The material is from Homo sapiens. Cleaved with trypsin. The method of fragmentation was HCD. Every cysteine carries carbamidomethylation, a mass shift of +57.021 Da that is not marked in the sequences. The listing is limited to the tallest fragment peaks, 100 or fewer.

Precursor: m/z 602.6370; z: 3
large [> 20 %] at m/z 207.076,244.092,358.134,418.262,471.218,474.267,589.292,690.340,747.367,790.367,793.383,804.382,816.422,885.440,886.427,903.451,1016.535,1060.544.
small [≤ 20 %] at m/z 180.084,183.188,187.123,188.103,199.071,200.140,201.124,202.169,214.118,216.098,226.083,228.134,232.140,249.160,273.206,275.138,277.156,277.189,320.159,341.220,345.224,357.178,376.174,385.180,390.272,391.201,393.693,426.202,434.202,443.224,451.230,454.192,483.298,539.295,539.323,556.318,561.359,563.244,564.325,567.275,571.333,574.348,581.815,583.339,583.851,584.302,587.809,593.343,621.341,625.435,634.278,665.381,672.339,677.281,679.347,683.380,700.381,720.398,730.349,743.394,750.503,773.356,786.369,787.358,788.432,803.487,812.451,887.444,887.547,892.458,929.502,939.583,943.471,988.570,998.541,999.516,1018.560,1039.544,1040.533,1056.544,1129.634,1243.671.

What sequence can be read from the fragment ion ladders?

At charge 3+, a precursor m/z of 602.6370 gives a neutral mass of 1804.889 Da.

y series, C-terminal end first, starting from the mass of water plus a proton (19.018):
y2 232.140: +213.122 = a gap, perhaps G + R, or N + V
y3 345.224: +113.084 = L/I
y4 474.267: +129.043 = E
y5 589.292: +115.025 = D
y6 690.340: +101.048 = T
y7 804.382: +114.042 = N
y9 1016.535: +212.153 = a gap, perhaps L/I + V
y11 1243.671: +227.136 = a gap, perhaps A + R, or L/I + N, or Q + V
Remaining mass between the last y ion and MH+: 562.23 = a stretch that the mass alone does not identify

b series read N-terminus first; origin at a proton (1.007):
b1 207.076: +206.069 = Y with the terminal +43.01
b2 320.159: +113.083 = L/I
b3 434.202: +114.043 = N
b4 563.244: +129.042 = E
b5 677.281: +114.037 = N
b6 790.367: +113.086 = L/I
b7 903.451: +113.084 = L/I

Across the two ladders, b 903.451 to the complement of y 804.382: 99.07 = V

Result: (+43.01)-YLNENLLVNTDEL<gap 213.122>, incomplete where a mass is shown. L = Leu or Ile.

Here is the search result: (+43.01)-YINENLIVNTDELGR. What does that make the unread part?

Gap 213.122 -> GR (213.123)
The whole peptide comes to 1804.896 Da, against 1804.889 measured.

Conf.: very strong
Marked peaks: y2+ = 232.140; y3+ = 345.224; y4+ = 474.267; y5+ = 589.292; y6+ = 690.340; y7+ = 804.382; y9+ = 1016.535; y11+ = 1243.671; b1+ = 207.076; b2+ = 320.159; b3+ = 434.202; b4+ = 563.244; b5+ = 677.281; b6+ = 790.367; b7+ = 903.451; y6-H2O+ = 672.339; y7-H2O+ = 786.369; y7-NH3+ = 787.358; y7-H2O++ = 393.693; y8-H2O++ = 443.224; y9-NH3+ = 999.516; b7-H2O+ = 885.440; b7-NH3+ = 886.427; NT-CO internal = 188.103; IN-CO internal = 200.140; VN internal = 214.118; NT internal = 216.098; NE-H2O internal = 226.083; IN internal = 228.134; NE internal = 244.092; NLI internal = 341.220; INE internal = 357.178; NEN internal = 358.134; INEN internal = 471.218